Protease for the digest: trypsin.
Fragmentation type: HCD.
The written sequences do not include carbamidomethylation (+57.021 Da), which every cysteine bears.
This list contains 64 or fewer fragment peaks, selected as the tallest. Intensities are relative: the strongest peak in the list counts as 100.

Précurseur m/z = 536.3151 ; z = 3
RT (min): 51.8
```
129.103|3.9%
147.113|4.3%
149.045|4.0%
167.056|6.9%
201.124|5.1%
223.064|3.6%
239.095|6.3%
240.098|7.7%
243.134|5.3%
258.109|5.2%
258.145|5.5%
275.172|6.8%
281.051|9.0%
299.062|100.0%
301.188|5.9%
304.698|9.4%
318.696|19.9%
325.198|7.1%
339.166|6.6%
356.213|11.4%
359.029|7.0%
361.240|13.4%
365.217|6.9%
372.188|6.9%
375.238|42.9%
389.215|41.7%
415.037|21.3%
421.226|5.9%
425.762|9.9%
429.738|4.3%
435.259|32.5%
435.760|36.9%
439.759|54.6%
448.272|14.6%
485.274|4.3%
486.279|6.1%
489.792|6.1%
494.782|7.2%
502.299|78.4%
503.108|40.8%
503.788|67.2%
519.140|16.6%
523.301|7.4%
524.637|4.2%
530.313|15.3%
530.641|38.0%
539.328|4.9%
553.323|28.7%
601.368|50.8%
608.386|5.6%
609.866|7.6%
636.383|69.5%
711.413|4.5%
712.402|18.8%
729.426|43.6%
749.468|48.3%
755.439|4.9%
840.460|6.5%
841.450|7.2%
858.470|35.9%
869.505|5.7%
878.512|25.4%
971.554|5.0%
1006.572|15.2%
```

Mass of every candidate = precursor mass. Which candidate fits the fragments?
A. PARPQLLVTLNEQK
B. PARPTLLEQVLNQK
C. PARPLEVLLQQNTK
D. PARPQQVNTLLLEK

PARPTLLEQVLNQK, labeled B.

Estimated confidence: 0.99
Interpreted peaks:
y1-H2O 129.10
y1 147.11
internal EQ-H2O 240.10
internal LE 243.13
internal EQ 258.11
y2-NH3 258.15
y2 275.17
y5++ 301.19
b6++ 318.70
b3 325.20
y6++ 365.22
y3-NH3 372.19
b7++ 375.24
y3 389.22
y7-NH3++ 421.23
y7++ 429.74
b8++ 439.76
y4-NH3 485.27
y8++ 486.28
b9-H2O++ 494.78
y4 502.30
b9++ 503.79
b5 523.30
precursor-H2O+++ 530.31
precursor-NH3+++ 530.64
b10++ 553.32
y5 601.37
a6 608.39
b11++ 609.87
b6 636.38
y12-NH3++ 711.41
y6-NH3 712.40
y6 729.43
b7 749.47
y13++ 755.44
y7-H2O 840.46
y7-NH3 841.45
y7 858.47
b8 878.51
y8 971.55
b9 1006.57